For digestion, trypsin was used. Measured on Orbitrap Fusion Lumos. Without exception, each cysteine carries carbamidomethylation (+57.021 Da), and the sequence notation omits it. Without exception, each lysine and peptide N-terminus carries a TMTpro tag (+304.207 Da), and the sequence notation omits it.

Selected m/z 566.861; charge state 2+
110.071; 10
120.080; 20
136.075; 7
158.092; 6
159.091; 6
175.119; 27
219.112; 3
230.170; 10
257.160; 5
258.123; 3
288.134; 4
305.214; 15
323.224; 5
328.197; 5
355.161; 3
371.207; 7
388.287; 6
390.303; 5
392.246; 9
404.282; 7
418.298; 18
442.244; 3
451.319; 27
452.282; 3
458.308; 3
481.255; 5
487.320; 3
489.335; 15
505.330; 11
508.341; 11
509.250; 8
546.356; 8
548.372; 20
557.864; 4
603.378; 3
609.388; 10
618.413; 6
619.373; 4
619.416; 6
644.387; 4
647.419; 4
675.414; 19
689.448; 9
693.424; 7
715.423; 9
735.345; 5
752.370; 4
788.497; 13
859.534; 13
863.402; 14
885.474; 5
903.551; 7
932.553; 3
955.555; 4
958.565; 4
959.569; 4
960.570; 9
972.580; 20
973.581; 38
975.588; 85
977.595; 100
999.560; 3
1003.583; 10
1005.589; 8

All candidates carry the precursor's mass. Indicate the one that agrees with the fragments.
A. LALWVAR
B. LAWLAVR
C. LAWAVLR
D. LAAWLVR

Option B: LAWLAVR.

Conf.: 99%
Peak assignments: 175.119 = y(1); 458.308 = y(4); 644.387 = y(5); 715.423 = y(6); 418.298 = b(1); 489.335 = b(2); 675.414 = b(3); 788.497 = b(4); 859.534 = b(5); 158.092 = y(1)-NH3; 257.160 = y(2)-NH3; 328.197 = y(3)-NH3; 390.303 = a(1); 647.419 = a(3); 371.207 = int AWL; 442.244 = int AWLA; 159.091 = immonium W; 305.214 = tag ion